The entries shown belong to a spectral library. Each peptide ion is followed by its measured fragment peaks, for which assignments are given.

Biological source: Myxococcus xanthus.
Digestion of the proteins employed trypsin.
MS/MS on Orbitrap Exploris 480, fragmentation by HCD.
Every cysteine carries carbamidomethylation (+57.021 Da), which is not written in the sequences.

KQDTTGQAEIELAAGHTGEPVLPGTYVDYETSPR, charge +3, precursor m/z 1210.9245
257.161	4	b2
372.186	11	b3
460.254	5	y4
574.281	5	b5
692.821	9	y12++
749.367	6	y13++
752.356	20	y6
759.364	6	b7
811.907	8	?
825.908	15	b16++
830.400	7	b8
847.425	7	y15++
854.425	5	?
867.395	7	y7
876.431	20	b17++
904.941	8	b18++
955.462	8	?
959.451	6	b9
960.455	9	b19-H2O++
969.462	83	b19++
1018.499	5	?
1053.533	5	?
1054.019	5	?
1059.524	9	y19++
1067.529	26	b21++
1072.523	7	b10
1088.031	8	y20++
1088.515	10	?
1110.068	7	?
1115.047	6	b22-H2O++
1123.591	9	?
1124.065	78	b22++
1129.510	5	y9
1159.074	5	y22++
1159.557	7	?
1168.560	7	?
1196.580	8	?
1199.244	7	?
1201.581	10	b11
1202.559	5	?
1204.919	29	p-H2O+++
1215.601	5	y23++
1280.121	6	y24++
1287.598	4	y11
1314.659	7	b12
1336.666	5	y25++
1384.637	100	y12
1401.193	4	y26++
1401.692	9	y26++ isotope
1436.714	8	y27++
1440.217	8	b28++
1456.732	8	b14
1497.718	18	y13
1513.758	8	b15
1529.252	5	y29++
1579.766	5	y30++
1630.288	6	y31++
1650.835	4	b16
1687.796	9	y32++
1693.851	67	y15
1695.814	19	?
1879.914	16	y17
1937.897	7	b19
1980.962	11	y18
Probability: 99%

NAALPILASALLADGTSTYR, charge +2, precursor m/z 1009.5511
257.126	71	b3
263.165	17	?
270.146	11	?
370.208	19	b4
474.771	12	?
617.299	10	?
641.340	11	?
684.337	19	y6
705.374	11	?
799.369	11	y7
826.382	10	?
870.402	25	y8
948.538	66	?
949.524	38	?
950.502	15	?
983.478	16	y9
991.518	12	?
1042.571	17	?
1043.575	25	?
1044.581	39	?
1061.605	11	?
1096.558	19	y10
1167.618	13	y11
1254.629	26	y12
1325.672	25	y13
1438.750	19	y14
1562.848	12	b17-NH3
1563.811	22	?
1648.908	100	y16
1649.887	71	?
Probability: 99%

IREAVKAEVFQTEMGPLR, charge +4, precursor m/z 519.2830
276.134	6	internal FQ
281.051	77	?
287.164	5	y5++
288.203	6	y2
299.062	98	?
310.159	4	?
341.016	8	?
344.976	16	?
359.028	13	?
368.229	5	y3-NH3
375.734	6	b7-H2O++
385.255	21	y3
415.037	53	?
428.249	6	internal EAVK
431.763	5	?
442.277	88	y4
449.261	11	b8++
452.254	12	?
458.259	5	b12+++
470.273	5	b4
480.596	6	?
484.799	11	?
485.939	9	?
495.268	9	?
498.795	33	b9++
503.109	5	?
506.273	4	?
510.528	7	?
510.781	9	?
514.292	5	?
514.784	4	p-H2O++++
522.797	7	?
541.343	6	a5
556.291	5	y5-NH3
558.333	19	?
563.321	5	b10-H2O++
569.340	29	b5
572.330	27	b10++
573.318	100	y5
580.842	19	?
613.846	6	?
627.840	5	b11-NH3++
636.352	15	?
669.363	8	?
677.877	21	b12-H2O++
684.352	9	y6-H2O
686.884	5	b12++
687.384	7	b12++ isotope
694.420	4	?
697.436	8	b6
702.361	24	y6
736.376	4	?
737.381	12	?
742.395	5	b13-H2O++
742.896	10	b13-NH3++
751.409	8	b13++
751.903	9	?
769.490	4	?
803.409	19	y7
813.448	26	?
835.436	5	?
836.443	16	?
897.515	4	b8
937.464	5	?
Probability: 99%

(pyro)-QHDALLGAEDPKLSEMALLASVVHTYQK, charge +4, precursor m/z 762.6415
312.179	20	?
327.130	24	?
359.154	19	?
364.122	46	b3
407.168	16	a4
435.161	100	b4
516.777	22	y9++
520.257	20	?
548.243	97	b5
590.275	16	?
597.623	20	?
661.326	52	b6
667.997	18	?
672.370	71	y18+++
672.686	52	b19+++
673.039	36	?
676.339	39	y5
678.345	17	?
691.323	19	?
718.357	25	b7
727.059	28	?
748.377	17	?
756.729	20	?
757.384	25	y6-H2O
758.140	24	p-H2O++++
758.391	31	b22+++
758.647	27	?
774.430	17	?
775.414	56	y6
789.390	17	b8
794.385	22	b15++
796.423	24	y22+++
834.117	23	y23+++
834.445	48	y23+++ isotope
860.430	31	?
870.479	16	?
874.481	30	y7
875.454	53	?
881.458	20	?
886.437	19	b17-H2O++
895.428	61	b17++
896.450	36	?
905.476	27	?
918.440	20	b9
931.010	18	?
934.152	16	?
934.557	16	?
951.960	22	b18++
952.480	29	?
961.504	83	y8
980.538	17	?
1001.490	38	?
1008.534	16	?
1009.517	26	?
1032.550	81	y9
1033.476	62	b10
1052.538	30	?
1124.595	26	?
1125.580	19	?
1135.636	19	?
1145.630	30	y10
1165.622	19	y21++
1167.557	17	?
1298.700	21	y24-NH3++
Probability: 99%

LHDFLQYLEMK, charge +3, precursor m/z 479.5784
251.151	27	b2
252.159	11	?
264.198	7	?
277.156	17	internal YL
278.153	36	y2
293.106	7	?
299.671	21	?
326.850	8	?
331.208	16	?
338.208	23	?
356.073	8	?
366.177	33	b3
377.137	27	?
389.186	23	y3-H2O
397.203	8	y6-H2O++
400.167	8	?
402.245	22	?
405.132	40	?
406.198	16	y6++
407.198	24	y3
428.159	16	?
461.246	7	?
485.250	13	a4
489.279	100	?
489.765	10	?
513.247	75	b4
520.281	29	y4
525.278	8	?
525.784	11	?
581.887	7	?
598.329	13	?
602.363	33	?
626.333	44	b5
639.348	9	?
639.833	9	?
643.362	9	?
674.860	8	?
683.346	55	y5
715.447	39	?
754.388	12	b6
794.380	22	y6-NH3
811.407	13	y6
862.484	13	?
Probability: 99%